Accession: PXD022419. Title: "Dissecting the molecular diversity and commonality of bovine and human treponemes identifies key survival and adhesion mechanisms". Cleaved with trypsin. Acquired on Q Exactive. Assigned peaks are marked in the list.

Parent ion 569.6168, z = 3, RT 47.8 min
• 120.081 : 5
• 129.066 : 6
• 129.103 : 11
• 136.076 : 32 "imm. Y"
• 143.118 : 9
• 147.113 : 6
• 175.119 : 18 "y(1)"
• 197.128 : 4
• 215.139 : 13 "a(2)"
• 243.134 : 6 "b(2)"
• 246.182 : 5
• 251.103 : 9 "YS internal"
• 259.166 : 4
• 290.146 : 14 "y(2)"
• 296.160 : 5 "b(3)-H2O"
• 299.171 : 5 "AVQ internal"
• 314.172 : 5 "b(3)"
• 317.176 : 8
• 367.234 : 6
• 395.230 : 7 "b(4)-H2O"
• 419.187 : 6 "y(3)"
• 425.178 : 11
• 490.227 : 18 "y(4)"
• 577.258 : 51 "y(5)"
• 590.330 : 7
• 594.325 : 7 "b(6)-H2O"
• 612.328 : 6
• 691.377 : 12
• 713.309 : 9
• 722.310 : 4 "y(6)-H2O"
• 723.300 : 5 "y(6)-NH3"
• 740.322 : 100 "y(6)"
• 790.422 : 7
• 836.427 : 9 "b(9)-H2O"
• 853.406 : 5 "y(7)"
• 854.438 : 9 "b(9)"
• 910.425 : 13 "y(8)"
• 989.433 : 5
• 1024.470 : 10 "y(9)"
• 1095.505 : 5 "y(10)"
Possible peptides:
#1 ELAVQAANGIYSAEDR, 99%
PTMs: none
Calculated mass: 1705.8271 Da
Bonds covered: 12 of 15
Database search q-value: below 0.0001
Neutral mass: 1705.829 Da